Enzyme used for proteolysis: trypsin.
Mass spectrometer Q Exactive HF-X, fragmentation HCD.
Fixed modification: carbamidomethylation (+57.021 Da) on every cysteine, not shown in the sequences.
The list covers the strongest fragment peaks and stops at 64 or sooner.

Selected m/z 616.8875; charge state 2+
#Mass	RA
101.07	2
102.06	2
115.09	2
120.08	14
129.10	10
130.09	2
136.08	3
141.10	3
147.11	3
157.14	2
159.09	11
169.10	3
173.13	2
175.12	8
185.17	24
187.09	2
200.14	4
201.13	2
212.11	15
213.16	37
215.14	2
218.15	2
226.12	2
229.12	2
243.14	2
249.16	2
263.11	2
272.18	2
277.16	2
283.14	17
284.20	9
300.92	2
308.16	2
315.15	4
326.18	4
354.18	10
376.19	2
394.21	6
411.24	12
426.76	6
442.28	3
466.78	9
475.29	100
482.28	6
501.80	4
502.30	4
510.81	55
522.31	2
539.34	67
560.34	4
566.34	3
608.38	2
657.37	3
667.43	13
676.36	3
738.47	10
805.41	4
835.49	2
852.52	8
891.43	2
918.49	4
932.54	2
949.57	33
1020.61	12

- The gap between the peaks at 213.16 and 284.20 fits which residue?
  A gap of 71.04 fits alanine (A), residue mass 71.04.

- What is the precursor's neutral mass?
  Mass (neutral) 1231.760 Da, computed as (m/z − 1.00728) × 2.

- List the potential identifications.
  LVAPNAKPPVAR
Confidence: 0.99

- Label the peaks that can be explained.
  y1 = 175.12; y4 = 442.28; y5 = 539.34; y6 = 667.43; y7 = 738.47; y8 = 852.52; y8++ = 426.76; y9 = 949.57; y9++ = 475.29; y10 = 1020.61; y10++ = 510.81; y11++ = 560.34; b2 = 213.16; b3 = 284.20; b6 = 566.34; y5-NH3 = 522.31; y8-NH3 = 835.49; y9-NH3 = 932.54; y9-NH3++ = 466.78; y10-NH3++ = 502.30; a2 = 185.17; p-NH3++ = 608.38; internal-AP-CO = 141.10; internal-AP = 169.10; internal-AK = 200.14; internal-PN = 212.11; internal-APN = 283.14; internal-APNA = 354.18; internal-PNAK = 411.24

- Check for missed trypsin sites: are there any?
  No, none.

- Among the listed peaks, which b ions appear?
  b2, b3 and b6.

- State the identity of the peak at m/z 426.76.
  m/z 426.76 corresponds to y8++, i.e. the last 8 residues (NAKPPVAR), charge 2+.

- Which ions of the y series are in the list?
  y1, y4, y5, y6, y7, y8, y9, y10 and y11.